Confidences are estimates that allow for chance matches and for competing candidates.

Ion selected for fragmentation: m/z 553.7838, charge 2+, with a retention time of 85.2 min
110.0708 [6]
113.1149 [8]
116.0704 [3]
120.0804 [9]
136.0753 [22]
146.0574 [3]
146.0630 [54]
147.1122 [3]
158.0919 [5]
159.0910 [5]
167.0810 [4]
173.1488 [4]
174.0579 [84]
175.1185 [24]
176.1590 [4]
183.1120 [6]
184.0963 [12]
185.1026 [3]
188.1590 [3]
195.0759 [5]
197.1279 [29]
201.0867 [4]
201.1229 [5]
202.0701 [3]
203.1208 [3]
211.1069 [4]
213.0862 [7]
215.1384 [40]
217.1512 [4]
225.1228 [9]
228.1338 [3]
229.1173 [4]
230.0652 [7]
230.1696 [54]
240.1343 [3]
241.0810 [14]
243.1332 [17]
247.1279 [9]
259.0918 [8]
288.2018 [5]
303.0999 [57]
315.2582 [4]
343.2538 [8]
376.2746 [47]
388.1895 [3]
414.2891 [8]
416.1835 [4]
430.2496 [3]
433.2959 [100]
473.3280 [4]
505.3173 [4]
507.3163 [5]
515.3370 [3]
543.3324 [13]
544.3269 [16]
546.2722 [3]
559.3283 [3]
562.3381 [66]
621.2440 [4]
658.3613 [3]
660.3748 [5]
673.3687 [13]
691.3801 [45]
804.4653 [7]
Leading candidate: [Acetyl]-MELEEGK[TMT6plex]
Estimated confidence: 99%
Monoisotopic mass: 1105.5528 Da; Intensity explained: 69%; Cleavages seen: 6 of 6; Source protein: 26S proteasome regulatory subunit 8 (PSMC5, P62195); Neutral mass: 1105.553 Da
Ion assignments:
| m/z | ion |
|---|---|
| 376.2746 | y1 |
| 433.2959 | y2 |
| 562.3381 | y3 |
| 691.3801 | y4 |
| 804.4653 | y5 |
| 174.0579 | b1 |
| 303.0999 | b2 |
| 416.1835 | b3 |
| 544.3269 | y3-H2O |
| 673.3687 | y4-H2O |
| 146.0630 | a1 |
| 388.1895 | a3 |
| 215.1384 | int(EL-CO) |
| 225.1228 | int(EL-H2O) |
| 241.0810 | int(EE-H2O) |
| 243.1332 | int(EL) |
| 259.0918 | int(EE) |
| 230.1696 | whole tag |

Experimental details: Taxonomy: Homo sapiens. The study asks how pancreatic cancer cells adapt to pharmacologic inhibition of the amino acid transporter LAT1. MIA PaCa-2 cells were treated with the LAT1 inhibitor JPH203, and a second experiment combined it with the AKT inhibitor MK-2206. Each experiment is one TMT-multiplexed set: the phosphoproteomics set was enriched by IMAC and run as several fractions, and the combination set was run as two runs. Sample details: strain: MIA PaCa-2; material: cells. Peptides were produced with trypsin as the protease. Note that the instrument was Q Exactive.